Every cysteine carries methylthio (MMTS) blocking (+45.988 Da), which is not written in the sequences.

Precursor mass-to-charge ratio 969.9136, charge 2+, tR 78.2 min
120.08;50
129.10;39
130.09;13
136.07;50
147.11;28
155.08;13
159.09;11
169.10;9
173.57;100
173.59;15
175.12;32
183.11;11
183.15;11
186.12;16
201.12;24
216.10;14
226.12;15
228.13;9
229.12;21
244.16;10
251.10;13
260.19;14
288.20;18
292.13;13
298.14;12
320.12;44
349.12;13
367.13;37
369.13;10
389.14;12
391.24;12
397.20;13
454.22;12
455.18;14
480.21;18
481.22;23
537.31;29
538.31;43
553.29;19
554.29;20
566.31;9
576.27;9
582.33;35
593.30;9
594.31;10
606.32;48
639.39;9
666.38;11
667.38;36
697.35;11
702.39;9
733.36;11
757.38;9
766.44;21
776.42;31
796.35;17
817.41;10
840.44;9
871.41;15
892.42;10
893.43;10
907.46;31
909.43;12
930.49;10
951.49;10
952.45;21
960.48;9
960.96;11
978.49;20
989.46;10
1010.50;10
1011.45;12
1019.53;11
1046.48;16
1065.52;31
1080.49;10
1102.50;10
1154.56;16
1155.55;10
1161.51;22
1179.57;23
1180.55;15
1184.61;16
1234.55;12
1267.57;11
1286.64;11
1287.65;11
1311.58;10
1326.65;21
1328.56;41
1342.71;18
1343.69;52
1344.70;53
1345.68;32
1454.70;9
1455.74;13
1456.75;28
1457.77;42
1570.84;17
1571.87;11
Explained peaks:
* 120.08 = imm F
* 129.10 = y1-H2O
* 130.09 = y1-NH3
* 136.07 = imm Y
* 147.11 = y1
* 260.19 = y2
* 292.13 = a3
* 320.12 = b3
* 391.24 = y3
* 606.32 = y5
* 702.39 = y6-NH3
* 776.42 = y7
* 907.46 = y8
* 960.48 = y9-H2O
* 978.49 = y9
* 1065.52 = y10
* 1179.57 = y11
* 1328.56 = y12
Top hit: FGDYQCNSAMGISQMLK
Confidence in the match: very high, 99%
PTMs: only the fixed ones | Precursor mass error: -0.9 ppm | Share of listed intensity explained: 26% | Bond coverage: 11 of 16 | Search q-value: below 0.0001 | From protein: Arginine--tRNA ligase, cytoplasmic (Rars1, Q9D0I9) | Observed mass: 1937.813 Da | Residues whose order the peaks leave open: F1-D3, Y4-Q5, G11-I12, S13-Q14

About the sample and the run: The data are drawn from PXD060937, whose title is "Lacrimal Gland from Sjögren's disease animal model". Sample organism: Mus musculus. Recorded for this sample: material: lacrimal gland; strain: BALB/c; health: healthy control; time: 38 weeks of age; extract: urea lysate, S-Trap tryptic digest. Cleaved with trypsin. Fragmentation was carried out by HCD, with Orbitrap Fusion ETD as the instrument.